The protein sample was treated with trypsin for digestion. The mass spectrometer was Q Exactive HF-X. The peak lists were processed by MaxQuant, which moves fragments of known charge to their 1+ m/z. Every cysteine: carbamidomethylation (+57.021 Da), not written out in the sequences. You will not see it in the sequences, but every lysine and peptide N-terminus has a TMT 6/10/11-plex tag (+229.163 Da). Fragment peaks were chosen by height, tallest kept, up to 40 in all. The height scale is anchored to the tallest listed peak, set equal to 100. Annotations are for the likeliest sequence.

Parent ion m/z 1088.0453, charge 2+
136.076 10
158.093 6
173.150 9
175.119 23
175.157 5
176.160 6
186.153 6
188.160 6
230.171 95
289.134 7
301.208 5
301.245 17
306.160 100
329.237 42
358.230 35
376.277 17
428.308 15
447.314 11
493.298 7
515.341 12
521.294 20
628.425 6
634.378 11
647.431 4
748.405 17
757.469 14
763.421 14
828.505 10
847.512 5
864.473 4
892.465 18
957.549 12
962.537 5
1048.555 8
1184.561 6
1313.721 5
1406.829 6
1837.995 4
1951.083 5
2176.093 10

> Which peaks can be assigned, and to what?
imm. Y = 136.076, y1-NH3 = 158.093, y1 = 175.119, cleaved tag = 230.171, y2-NH3 = 289.134, y2 = 306.160, b1 = 358.230, a2 = 493.298, b2 = 521.294, b3 = 634.378, y6 = 748.405, b4 = 763.421, a5 = 864.473, b5 = 892.465, b7 = 1048.555, y10 = 1184.561

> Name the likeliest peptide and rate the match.
* QYLEEVGYTDTILDMR	near certain

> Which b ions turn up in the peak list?
b1, b2, b3, b4, b5 and b7.

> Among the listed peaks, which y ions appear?
y1, y2, y6 and y10.